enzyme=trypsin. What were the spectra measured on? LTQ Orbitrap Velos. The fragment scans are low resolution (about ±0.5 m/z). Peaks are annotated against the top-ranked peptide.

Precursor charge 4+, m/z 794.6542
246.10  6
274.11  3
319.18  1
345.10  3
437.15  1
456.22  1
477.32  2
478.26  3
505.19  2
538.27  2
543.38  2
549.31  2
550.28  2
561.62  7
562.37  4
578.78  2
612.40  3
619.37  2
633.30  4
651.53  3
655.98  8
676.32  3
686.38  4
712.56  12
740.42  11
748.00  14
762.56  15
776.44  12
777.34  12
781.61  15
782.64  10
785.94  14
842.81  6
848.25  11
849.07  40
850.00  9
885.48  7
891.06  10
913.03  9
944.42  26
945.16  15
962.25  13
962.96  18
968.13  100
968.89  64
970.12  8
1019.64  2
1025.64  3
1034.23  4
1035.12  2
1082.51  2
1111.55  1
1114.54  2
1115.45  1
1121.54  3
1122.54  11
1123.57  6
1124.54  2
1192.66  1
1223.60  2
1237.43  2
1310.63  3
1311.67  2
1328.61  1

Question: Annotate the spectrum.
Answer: 968.13 = b17-H2O(2+) or y27(3+) | 849.07 = y17(2+) | 762.56 = y7-H2O | 748.00 = y15(2+) | 712.56 = y14(2+) | 1122.54 = y11 | 740.42 = b12(2+) | 913.03 = y18(2+) | 655.98 = y13(2+) | 1123.57 = y11 M+1 | 246.10 = a2 | 1034.23 = y20(2+) | 633.30 = b5 | 612.40 = y12(2+) | 1025.64 = y10 | 676.32 = b11(2+) | 651.53 = y6 | 345.10 = b3 | 274.11 = b2 | 619.37 = b10(2+) | 538.27 = y5 | 505.19 = b4 | 319.18 = y3

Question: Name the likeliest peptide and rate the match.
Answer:
#1 C(cam)IAC(cam)QC(cam)PSK(+4)QNQTTAISTPASSEISK(+4)APK(+4)	very high, 99%

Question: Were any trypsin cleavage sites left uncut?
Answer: None were missed.